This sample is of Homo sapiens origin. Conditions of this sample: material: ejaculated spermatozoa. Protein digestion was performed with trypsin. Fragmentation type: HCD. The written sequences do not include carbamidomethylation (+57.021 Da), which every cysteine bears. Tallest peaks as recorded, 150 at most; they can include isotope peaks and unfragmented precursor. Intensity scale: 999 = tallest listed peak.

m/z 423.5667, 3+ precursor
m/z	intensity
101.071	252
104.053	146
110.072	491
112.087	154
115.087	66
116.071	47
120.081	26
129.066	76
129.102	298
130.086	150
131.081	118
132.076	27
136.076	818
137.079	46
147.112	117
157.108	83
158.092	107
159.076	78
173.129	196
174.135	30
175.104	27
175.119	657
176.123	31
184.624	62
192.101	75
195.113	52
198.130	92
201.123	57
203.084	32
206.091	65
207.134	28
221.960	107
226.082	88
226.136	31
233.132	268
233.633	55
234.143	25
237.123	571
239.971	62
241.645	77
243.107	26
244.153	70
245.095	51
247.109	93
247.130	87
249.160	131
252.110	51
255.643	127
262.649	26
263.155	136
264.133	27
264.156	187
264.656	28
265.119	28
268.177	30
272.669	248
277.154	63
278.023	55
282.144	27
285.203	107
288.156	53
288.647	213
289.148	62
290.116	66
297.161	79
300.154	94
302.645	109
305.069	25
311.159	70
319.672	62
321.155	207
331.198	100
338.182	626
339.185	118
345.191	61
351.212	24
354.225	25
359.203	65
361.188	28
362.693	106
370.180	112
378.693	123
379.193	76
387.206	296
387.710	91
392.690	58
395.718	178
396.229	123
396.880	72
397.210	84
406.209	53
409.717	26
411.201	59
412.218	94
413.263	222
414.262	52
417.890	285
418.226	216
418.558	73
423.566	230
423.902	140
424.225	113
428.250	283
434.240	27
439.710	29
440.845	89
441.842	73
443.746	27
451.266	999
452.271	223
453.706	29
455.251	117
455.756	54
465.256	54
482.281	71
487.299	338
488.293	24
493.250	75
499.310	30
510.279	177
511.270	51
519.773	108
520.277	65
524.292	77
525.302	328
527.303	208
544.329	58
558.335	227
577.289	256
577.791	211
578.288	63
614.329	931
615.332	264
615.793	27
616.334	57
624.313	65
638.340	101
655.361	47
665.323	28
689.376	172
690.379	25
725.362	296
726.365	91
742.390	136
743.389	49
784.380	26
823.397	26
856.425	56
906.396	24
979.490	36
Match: RKQNQYIYR (high, 99%)
Modifications: none
Formula: C56H89N19O15
Calculated monoisotopic mass: 1267.6786 Da
Precursor error: -0.2 ppm
Protein: Nuclear pore membrane glycoprotein 210-like (NUP210L, Q5VU65)
Protein's organism: Homo sapiens
Fragment ions: 175.119 (y1) | 338.182 (y2) | 451.266 (y3) | 226.136 (y3 2+) | 614.329 (y4) | 742.390 (y5) | 856.425 (y6) | 285.203 (b2) | 413.263 (b3) | 207.134 (b3 2+) | 527.303 (b4) | 264.156 (b4 2+) | 655.361 (b5) | 409.717 (b6 2+) | 157.108 (y1-H2O) | 158.092 (y1-NH3) | 321.155 (y2-NH3) | 434.240 (y3-NH3) | 725.362 (y5-NH3) | 268.177 (b2-NH3) | 198.130 (b3-H2O 2+) | 510.279 (b4-NH3) | 255.643 (b4-NH3 2+) | 638.340 (b5-NH3) | 319.672 (b5-NH3 2+) | 499.310 (a4) | 417.890 (precursor-NH3 3+) | 423.566 (precursor 3+) | 243.107 (internal QN) | 249.160 (internal YI-CO) | 277.154 (internal YI) | 101.071 (imm(Q)) | 112.087 (imm(R-NH3)) | 136.076 (imm(Y)) | 137.079 (imm(Y) isotope) | 176.123 (y1 isotope) | 264.656 (b4 2+ isotope) | 339.185 (y2 isotope) | 414.262 (b3 isotope) | 418.226 (precursor-NH3 3+ isotope) | 418.558 (precursor-NH3 3+ 2nd isotope) | 423.902 (precursor 3+ isotope) | 452.271 (y3 isotope) | 615.332 (y4 isotope) | 616.334 (y4 2nd isotope) | 726.365 (y5-NH3 isotope) | 743.389 (y5 isotope)